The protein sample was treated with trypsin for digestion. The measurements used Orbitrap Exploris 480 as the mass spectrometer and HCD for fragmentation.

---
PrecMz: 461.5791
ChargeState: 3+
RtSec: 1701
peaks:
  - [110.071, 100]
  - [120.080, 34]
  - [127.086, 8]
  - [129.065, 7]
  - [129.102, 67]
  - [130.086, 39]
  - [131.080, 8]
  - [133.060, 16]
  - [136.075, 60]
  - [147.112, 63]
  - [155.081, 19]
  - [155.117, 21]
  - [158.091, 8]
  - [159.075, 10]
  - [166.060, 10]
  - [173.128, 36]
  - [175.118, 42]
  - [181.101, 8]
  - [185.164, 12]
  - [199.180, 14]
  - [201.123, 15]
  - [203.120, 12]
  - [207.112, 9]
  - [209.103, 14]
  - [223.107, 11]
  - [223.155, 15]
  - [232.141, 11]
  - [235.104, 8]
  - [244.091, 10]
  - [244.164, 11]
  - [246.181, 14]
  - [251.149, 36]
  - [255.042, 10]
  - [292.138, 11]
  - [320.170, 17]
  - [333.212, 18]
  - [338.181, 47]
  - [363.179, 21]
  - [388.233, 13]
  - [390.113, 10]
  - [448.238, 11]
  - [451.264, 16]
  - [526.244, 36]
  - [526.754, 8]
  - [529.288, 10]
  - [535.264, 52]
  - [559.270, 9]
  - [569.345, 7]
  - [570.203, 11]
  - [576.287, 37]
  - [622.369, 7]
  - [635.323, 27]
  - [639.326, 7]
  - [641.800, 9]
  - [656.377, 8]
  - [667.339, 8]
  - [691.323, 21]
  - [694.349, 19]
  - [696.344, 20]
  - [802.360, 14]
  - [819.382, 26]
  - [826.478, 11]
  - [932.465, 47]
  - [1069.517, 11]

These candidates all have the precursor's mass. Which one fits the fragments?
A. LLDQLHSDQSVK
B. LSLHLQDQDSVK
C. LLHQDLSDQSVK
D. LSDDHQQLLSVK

LSLHLQDQDSVK, option B. The b and y ion matches total 4 for A, 12 for B, 4 for C and 5 for D.

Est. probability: 99%
Identified fragments: 147.112: y1, 246.181: y2, 333.212: y3, 448.238: y4, 691.323: y6, 819.382: y7, 932.465: y8, 1069.517: y9, 535.264: y9++, 635.323: y11++, 201.123: b2, 451.264: b4, 129.102: y1-H2O, 130.086: y1-NH3, 559.270: y5-NH3, 802.360: y7-NH3, 526.754: y9-NH3++, 173.128: a2, 320.170: SLH-H2O internal, 338.181: SLH internal, 110.071: Imm-H